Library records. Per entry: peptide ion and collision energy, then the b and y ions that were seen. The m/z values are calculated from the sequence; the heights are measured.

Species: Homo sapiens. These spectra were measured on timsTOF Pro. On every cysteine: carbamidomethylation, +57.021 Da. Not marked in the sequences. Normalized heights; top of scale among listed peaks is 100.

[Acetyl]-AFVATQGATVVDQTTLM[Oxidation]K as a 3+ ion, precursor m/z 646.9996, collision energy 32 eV
261.123  44 b2 / 360.192  30 b3 / 407.232  33 y3 / 508.280  36 y4 / 609.328  100 y5 / 737.386  35 y6 / 754.885  41 y14(2+) / 788.394  4 b8 / 852.413  44 y7 / 951.482  5 y8 /
1151.598  17 y10 / 1222.635  47 y11

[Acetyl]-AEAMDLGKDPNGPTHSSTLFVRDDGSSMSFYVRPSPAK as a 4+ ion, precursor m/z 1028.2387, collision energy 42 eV
243.098  4 b2 / 314.135  23 b3 / 445.175  100 b4 / 499.287  15 y5 / 560.202  22 b5 / 655.389  39 y6 / 673.286  40 b6 / 832.373  39 b16(2+) / 875.889  49 b17(2+) / 917.520  25 y8 /
973.430  34 b9 / 1180.589  25 y21(2+) / 1267.621  25 y23(2+) / 1336.150  26 y24(2+) / 1456.725  15 y13 / 1569.259  20 y29(2+)

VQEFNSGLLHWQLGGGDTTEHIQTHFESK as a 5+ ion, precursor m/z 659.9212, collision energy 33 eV
228.134  38 b2 / 357.177  54 b3 / 363.187  88 y3 / 510.256  48 y4 / 563.786  94 y9(2+) / 618.288  34 b5 / 628.307  43 y10(2+) / 647.315  100 y5 / 656.328  48 b11(2+) / 678.831  90 y11(2+) /
705.320  15 b6 / 720.357  68 b12(2+) / 729.355  97 y12(2+) / 748.362  36 y6 / 786.868  76 y13(2+) / 843.890  83 y15(2+) / 862.431  32 b16(2+) / 872.400  97 y16(2+) / 876.421  35 y7 / 989.505  28 y8 /
992.972  48 y18(2+) / 1086.011  57 y19(2+) / 1126.564  52 y9 / 1154.541  31 y20(2+)